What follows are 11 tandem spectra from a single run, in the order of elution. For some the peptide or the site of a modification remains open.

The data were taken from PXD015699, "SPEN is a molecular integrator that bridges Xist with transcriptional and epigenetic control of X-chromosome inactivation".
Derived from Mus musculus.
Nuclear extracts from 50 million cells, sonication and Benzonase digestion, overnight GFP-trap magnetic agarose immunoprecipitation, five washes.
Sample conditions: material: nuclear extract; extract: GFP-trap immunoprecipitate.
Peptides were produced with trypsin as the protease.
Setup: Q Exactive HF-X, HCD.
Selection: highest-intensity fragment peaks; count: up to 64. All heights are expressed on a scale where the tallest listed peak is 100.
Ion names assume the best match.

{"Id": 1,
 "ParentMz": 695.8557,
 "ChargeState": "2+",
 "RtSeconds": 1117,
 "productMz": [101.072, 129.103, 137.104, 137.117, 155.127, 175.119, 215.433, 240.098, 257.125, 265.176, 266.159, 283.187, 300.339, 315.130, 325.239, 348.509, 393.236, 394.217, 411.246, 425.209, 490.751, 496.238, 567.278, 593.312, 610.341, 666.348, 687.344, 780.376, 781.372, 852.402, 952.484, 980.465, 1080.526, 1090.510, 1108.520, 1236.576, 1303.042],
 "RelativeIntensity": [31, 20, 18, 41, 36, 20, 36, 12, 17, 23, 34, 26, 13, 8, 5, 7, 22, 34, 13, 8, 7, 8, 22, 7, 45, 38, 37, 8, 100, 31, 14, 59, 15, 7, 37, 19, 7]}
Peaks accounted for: 155.127 = y1, 283.187 = y2, 411.246 = y3, 610.341 = y5, 425.209 = b3, 496.238 = b4, 567.278 = b5, 666.348 = b6, 781.372 = b7, 852.402 = b8, 980.465 = b9, 1108.520 = b10, 1236.576 = b11, 137.117 = y1-H2O, 265.176 = y2-H2O, 266.159 = y2-NH3, 393.236 = y3-H2O, 394.217 = y3-NH3, 593.312 = y5-NH3, 1090.510 = b10-H2O, 1080.526 = a10, 687.344 = p-NH3++, 257.125 = internal QQ, 315.130 = internal DAQ, 101.072 = imm(Q)
Likeliest peptide: R[Label:13C(6)15N(4)]EEAAVDAQQQK[Label:13C(6)15N(2)]
Assignment confidence: confident, 99%
Modifications: a heavy SILAC label on R1 and a heavy SILAC label on K12
Monoisotopic mass: 1389.6967 Da
Matched intensity: 81%
Bonds covered: 9 of 11
Species: Mus musculus

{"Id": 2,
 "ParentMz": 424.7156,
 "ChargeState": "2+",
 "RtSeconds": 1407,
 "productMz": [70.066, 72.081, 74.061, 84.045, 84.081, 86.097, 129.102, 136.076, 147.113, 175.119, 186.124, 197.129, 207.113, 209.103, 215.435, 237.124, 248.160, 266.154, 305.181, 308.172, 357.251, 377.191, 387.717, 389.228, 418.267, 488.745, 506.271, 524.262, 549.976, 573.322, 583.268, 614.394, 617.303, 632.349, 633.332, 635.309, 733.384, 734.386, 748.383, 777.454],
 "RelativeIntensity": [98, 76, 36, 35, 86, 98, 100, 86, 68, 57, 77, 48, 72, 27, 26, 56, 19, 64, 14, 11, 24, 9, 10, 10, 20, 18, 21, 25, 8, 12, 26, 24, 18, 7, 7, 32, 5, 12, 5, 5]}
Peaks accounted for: 506.271 = y4, 635.309 = y5, 734.386 = y6, 617.303 = y5-H2O, 186.124 = a2, 72.081 = imm(V), 74.061 = imm(T), 84.045 = imm(E-H2O), 136.076 = imm(Y)
Likeliest peptide: NVESYTK[Label:13C(6)15N(2)]
Assignment confidence: tentative, 60%

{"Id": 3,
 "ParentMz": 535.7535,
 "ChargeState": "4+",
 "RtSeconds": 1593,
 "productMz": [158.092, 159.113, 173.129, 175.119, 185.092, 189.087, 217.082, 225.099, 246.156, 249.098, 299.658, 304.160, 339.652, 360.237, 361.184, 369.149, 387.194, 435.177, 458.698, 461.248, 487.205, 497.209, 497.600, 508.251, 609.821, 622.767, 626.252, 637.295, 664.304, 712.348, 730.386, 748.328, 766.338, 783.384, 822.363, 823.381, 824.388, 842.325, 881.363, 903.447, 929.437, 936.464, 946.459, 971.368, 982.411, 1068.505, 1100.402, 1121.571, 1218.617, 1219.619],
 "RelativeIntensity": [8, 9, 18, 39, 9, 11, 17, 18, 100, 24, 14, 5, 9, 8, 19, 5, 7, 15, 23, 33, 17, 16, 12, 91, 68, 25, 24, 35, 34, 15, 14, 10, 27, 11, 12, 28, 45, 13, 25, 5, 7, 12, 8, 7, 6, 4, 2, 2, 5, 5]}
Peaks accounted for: 175.119 = y1, 461.248 = y4, 299.658 = y5++, 712.348 = y6, 783.384 = y7, 1068.505 = y10, 664.304 = b5, 458.698 = b7++, 487.205 = b8++, 622.767 = b11++, 158.092 = y1-NH3, 387.194 = y3-NH3, 936.464 = y9-NH3
Likeliest peptide: RSYEQHN[Deamidated]GVDGLANHGQTR
Assignment confidence: fairly confident, 95%
Modifications: deamidation on N7
Monoisotopic mass: 2138.9842 Da
Matched intensity: 25%
Bonds covered: 10 of 18
Species: Mus musculus

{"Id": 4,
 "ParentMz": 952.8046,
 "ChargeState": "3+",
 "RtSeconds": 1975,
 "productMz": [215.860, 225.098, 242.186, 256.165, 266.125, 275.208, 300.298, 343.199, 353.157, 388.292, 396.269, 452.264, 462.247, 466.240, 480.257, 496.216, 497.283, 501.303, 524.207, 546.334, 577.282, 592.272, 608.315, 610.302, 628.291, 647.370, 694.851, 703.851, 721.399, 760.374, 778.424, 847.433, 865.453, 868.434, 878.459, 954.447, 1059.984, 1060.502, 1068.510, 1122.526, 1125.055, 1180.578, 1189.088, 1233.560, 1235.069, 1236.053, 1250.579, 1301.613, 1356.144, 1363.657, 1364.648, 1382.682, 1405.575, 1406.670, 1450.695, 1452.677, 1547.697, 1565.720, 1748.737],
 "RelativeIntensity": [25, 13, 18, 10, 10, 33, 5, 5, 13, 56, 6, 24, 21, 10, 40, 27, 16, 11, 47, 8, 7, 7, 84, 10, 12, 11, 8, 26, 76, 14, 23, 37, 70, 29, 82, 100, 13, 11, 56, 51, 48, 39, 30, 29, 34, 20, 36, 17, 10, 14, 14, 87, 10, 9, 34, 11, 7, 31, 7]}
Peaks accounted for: 275.208 = y2, 388.292 = y3, 647.370 = y6, 878.459 = y9, 1122.526 = y11, 1250.579 = y12, 1363.657 = y13, 1450.695 = y14, 1565.720 = y15, 1068.510 = y21++, 1125.055 = y22++, 1189.088 = y23++, 256.165 = b3, 343.199 = b4, 480.257 = b5, 608.315 = b6, 721.399 = b7, 778.424 = b8, 865.453 = b9, 703.851 = b14++, 1235.069 = b25++, 1233.560 = y12-NH3, 1547.697 = y15-H2O, 1059.984 = y21-NH3++, 1180.578 = y23-NH3++, 462.247 = b5-H2O, 847.433 = b9-H2O, 694.851 = b14-H2O++, 452.264 = a5, 225.098 = internal SH, 242.186 = internal LK, 266.125 = internal HQ, 353.157 = internal SHQ, 466.240 = internal LSHQ
Likeliest peptide: AALSHQLGSPSNKDSLQEN[Deamidated]GSSSGDLKK
Assignment confidence: confident, 98%
Modifications: deamidation on N19
Monoisotopic mass: 2855.3897 Da
Matched intensity: 68%
Bonds covered: 16 of 27
Species: Mus musculus

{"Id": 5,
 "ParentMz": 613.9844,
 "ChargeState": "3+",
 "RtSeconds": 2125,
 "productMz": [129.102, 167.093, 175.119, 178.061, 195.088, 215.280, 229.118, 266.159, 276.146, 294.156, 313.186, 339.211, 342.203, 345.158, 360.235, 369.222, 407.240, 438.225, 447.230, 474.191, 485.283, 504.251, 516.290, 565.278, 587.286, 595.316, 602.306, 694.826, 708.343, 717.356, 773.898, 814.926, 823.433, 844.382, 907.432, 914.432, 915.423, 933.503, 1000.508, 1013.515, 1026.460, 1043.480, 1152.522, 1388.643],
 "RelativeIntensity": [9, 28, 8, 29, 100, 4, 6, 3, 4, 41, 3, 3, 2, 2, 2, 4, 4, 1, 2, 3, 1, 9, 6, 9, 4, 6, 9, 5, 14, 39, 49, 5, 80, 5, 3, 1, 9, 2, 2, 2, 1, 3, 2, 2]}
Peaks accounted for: 175.119 = y1, 447.230 = y4, 504.251 = y5, 708.343 = y7, 907.432 = y9, 1152.522 = y12, 717.356 = y14++, 773.898 = y15++, 823.433 = y16++, 195.088 = b2, 294.156 = b3, 407.240 = b4, 933.503 = b9, 595.316 = b12++, 814.926 = y16-NH3++, 276.146 = b3-H2O, 167.093 = a2, 266.159 = a3, 339.211 = internal PR[Dimethyl]G
Likeliest peptide: GHVIPR[Dimethyl]GGMQAGFGGQSR
Assignment confidence: fairly confident, 85%
Modifications: dimethylation on R6
Monoisotopic mass: 1838.9322 Da
Matched intensity: 76%
Bonds covered: 10 of 17
Species: Mus musculus

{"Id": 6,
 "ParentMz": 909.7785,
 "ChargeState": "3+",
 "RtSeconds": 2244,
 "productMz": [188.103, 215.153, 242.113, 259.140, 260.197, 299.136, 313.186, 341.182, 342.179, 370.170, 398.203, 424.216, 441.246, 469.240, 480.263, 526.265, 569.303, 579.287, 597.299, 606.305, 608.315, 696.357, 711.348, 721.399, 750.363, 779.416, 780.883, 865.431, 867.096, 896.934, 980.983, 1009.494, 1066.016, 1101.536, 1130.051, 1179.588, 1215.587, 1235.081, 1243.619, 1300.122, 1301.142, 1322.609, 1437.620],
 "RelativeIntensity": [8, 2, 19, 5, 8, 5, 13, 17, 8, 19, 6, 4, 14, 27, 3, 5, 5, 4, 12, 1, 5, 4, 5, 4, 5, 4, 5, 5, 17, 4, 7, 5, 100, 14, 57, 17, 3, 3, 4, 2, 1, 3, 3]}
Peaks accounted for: 579.287 = y5, 1066.016 = y19++, 1130.051 = y20++, 1179.588 = y21++, 1243.619 = y22++, 242.113 = b3, 370.170 = b4, 469.240 = b5, 597.299 = b6, 711.348 = b8, 1009.494 = b19++, 780.883 = y13-H2O++, 1235.081 = y22-NH3++, 865.431 = b10-H2O, 342.179 = a4, 441.246 = a5, 569.303 = a6
Likeliest peptide: GT[Dehydrated]TQVQGGTAEHRPRNTPFMGIM[Oxidation]DK
Assignment confidence: doubtful, 20%
Lower-ranked matches: GTT[Dehydrated]QVQGGTAEHRPRNTPFMGIM[Oxidation]DK (doubtful, 15%)
Localization is not certain.

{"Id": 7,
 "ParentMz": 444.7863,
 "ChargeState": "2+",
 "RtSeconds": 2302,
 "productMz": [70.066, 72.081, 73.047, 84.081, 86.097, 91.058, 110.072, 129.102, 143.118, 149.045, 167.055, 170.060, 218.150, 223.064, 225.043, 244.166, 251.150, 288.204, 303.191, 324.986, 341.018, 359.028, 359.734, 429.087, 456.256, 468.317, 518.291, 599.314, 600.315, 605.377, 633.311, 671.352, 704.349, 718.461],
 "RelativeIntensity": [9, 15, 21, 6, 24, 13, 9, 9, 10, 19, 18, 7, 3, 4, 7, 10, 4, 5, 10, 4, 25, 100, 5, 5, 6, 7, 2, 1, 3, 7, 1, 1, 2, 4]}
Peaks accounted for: 468.317 = y4, 605.377 = y5, 303.191 = y5++, 718.461 = y6, 359.734 = y6++, 143.118 = a2, 72.081 = imm(V), 86.097 = imm(L/I), 110.072 = imm(H)
Likeliest peptide: AVLHVALR[Label:13C(6)15N(4)]
Assignment confidence: tentative, 60%

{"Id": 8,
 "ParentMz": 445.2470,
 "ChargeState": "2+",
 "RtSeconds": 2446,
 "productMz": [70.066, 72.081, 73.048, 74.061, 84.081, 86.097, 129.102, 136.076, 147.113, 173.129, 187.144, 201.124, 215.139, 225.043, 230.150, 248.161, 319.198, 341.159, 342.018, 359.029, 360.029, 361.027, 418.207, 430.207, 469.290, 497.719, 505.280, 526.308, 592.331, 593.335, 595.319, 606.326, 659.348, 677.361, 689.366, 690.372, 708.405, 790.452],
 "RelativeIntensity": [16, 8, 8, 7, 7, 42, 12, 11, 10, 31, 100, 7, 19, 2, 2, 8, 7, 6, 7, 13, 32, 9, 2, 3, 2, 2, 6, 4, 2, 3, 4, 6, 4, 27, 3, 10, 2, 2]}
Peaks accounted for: 469.290 = y5, 526.308 = y6, 689.366 = y7, 201.124 = b2, 173.129 = a2, 86.097 = imm(L/I), 136.076 = imm(Y)
Likeliest peptide: SLYGLGGSK[Label:13C(6)15N(2)]
Assignment confidence: tentative, 45%

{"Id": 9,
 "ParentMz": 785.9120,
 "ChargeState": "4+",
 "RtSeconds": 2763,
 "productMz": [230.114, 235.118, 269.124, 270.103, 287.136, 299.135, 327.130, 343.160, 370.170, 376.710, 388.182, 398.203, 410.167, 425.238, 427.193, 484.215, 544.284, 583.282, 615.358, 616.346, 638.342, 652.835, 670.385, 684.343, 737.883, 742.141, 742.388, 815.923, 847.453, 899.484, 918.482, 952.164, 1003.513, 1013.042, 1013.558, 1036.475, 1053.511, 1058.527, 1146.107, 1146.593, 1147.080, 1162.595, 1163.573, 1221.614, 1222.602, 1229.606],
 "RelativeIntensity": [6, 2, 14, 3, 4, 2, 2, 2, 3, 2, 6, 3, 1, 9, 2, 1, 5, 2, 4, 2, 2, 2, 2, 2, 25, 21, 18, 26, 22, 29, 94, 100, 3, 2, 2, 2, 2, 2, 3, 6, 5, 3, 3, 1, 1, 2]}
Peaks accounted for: 615.358 = y5, 376.710 = y6++, 425.238 = y7++, 1162.595 = y10, 815.923 = y14++, 544.284 = y14+++, 1013.042 = y18++, 847.453 = y22+++, 899.484 = y24+++, 918.482 = y25+++, 952.164 = y26+++, 287.136 = b3, 388.182 = b4, 1229.606 = b12, 1146.593 = b22++, 269.124 = b3-H2O, 270.103 = b3-NH3, 370.170 = b4-H2O, 427.193 = b5-H2O, 484.215 = b6-H2O, 583.282 = b7-H2O, 230.114 = internal TQ, 235.118 = internal PH, 343.160 = internal GGVE
Likeliest peptide: GTQTGGVEQ[Deamidated]TRLPAIPTNRPSEPHAQLQR
Assignment confidence: leaning, 70%
Lower-ranked matches: GTQTGGVEQTRLPAIPTNRPSEPHAQLQR picked at isotope +1 (doubtful, 10%)
The extra dalton could be deamidation or an isotope peak.
Species: Mus musculus

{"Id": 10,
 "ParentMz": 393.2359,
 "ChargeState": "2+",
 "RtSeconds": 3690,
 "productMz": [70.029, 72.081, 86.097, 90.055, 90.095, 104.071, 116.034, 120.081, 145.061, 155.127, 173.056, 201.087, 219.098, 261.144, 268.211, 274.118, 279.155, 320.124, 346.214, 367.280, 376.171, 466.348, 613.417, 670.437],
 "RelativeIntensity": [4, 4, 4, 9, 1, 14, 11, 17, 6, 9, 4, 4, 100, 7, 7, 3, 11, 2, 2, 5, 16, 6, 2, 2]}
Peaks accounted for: 155.127 = y1, 613.417 = y5, 670.437 = y6, 173.056 = b2, 145.061 = a2, 72.081 = imm(V), 86.097 = imm(L/I), 120.081 = imm(F)
Likeliest peptide: DGVVLFK[Label:13C(6)15N(2)]
Assignment confidence: tentative, 55%

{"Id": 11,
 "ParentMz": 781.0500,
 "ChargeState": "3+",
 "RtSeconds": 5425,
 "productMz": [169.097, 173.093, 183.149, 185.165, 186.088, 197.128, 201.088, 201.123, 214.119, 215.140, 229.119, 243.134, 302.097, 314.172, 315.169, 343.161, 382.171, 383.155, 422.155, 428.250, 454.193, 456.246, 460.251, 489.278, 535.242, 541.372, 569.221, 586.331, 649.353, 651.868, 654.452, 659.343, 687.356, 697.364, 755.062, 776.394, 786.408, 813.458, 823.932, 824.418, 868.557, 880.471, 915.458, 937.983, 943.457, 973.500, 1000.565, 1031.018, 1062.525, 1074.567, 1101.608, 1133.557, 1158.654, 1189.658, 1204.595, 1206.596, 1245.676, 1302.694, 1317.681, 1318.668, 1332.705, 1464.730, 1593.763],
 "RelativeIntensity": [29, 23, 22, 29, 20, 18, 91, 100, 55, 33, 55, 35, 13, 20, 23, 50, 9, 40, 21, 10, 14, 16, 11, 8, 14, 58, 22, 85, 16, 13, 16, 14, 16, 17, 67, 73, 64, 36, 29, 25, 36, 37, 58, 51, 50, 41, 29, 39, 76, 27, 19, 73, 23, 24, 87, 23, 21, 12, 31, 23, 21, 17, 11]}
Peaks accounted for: 786.408 = y8, 915.458 = y9, 1062.525 = y10, 1133.557 = y11, 1204.595 = y12, 1317.681 = y13, 659.343 = y13++, 943.457 = y17++, 214.119 = b3, 343.161 = b4, 456.246 = b5, 428.250 = a5, 314.172 = internal AEI, 422.155 = internal YEE, 535.242 = internal EIYE, 569.221 = internal YEEF
Likeliest peptide: AAAEIYEEFLAAFEGSD[Dehydrated]GNKVK
Assignment confidence: tentative, 60%
Lower-ranked matches: AAAEIYEEFLAAFEGS[Dehydrated]DGNKVK (doubtful, 30%)
Localization is not certain.
Species: Mus musculus